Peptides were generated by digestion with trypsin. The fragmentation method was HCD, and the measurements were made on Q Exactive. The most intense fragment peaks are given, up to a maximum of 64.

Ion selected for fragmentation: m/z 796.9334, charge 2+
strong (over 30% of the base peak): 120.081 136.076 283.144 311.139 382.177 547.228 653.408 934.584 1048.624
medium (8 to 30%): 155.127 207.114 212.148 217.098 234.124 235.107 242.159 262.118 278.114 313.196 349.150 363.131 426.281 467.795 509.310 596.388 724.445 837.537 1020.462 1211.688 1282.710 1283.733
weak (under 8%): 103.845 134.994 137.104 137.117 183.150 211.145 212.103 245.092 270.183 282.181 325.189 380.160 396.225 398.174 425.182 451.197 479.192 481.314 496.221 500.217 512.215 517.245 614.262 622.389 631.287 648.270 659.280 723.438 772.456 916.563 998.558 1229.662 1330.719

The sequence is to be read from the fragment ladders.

For the precursor at m/z 796.9334 in charge state 2+, the neutral mass is 1591.852 Da.

y ladder (C-terminus first), start = water + proton (19.018):
y1 155.127: +136.109 = K(+8.01)
y2 212.148: +57.021 = G
y3 313.196: +101.048 = T
y4 426.281: +113.085 = L/I
y6 596.388: +170.107 = a mass that would fit A + V, or G + L/I
y7 653.408: +57.020 = G
y8 724.445: +71.037 = A
y9 837.537: +113.092 = L/I
y10 934.584: +97.047 = P
y11 1048.624: +114.040 = N
y12 1211.688: +163.064 = Y
Delta (MH+ - last y): 381.17 = residues left unassigned

b ladder as read from the N-terminus, with a proton (1.007) as the base:
b2 311.139: +310.132 = a mass that would fit F + Y
b3 382.177: +71.038 = A
b5 659.280: +277.103 = a mass that would fit N + Y

Partial sequence: <310.132>AYNPLAG<170.107>LTGK(+8.01). Any L could be I.

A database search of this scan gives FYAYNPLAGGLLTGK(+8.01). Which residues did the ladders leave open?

- FY: calculated 310.132, observed 310.132
- GL: calculated 170.106, observed 170.107
Peptide mass: 1591.849 Da (calculated).

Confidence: very high, 99%
Identified fragments: 155.127 y1; 212.148 y2; 313.196 y3; 426.281 y4; 596.388 y6; 653.408 y7; 724.445 y8; 837.537 y9; 934.584 y10; 467.795 y10++; 1048.624 y11; 1211.688 y12; 311.139 b2; 382.177 b3; 659.280 b5; 137.117 y1-H2O; 916.563 y10-H2O; 283.144 a2; 631.287 a5; 183.150 int PL-CO; 207.114 int YA-CO; 211.145 int PL; 212.103 int NP; 235.107 int YA; 278.114 int YN; 282.181 int PLA; 325.189 int NPL; 349.150 int AYN; 396.225 int NPLA; 398.174 int YAY; 509.310 int PLAGGL; 512.215 int YAYN; 120.081 immonium F; 136.076 immonium Y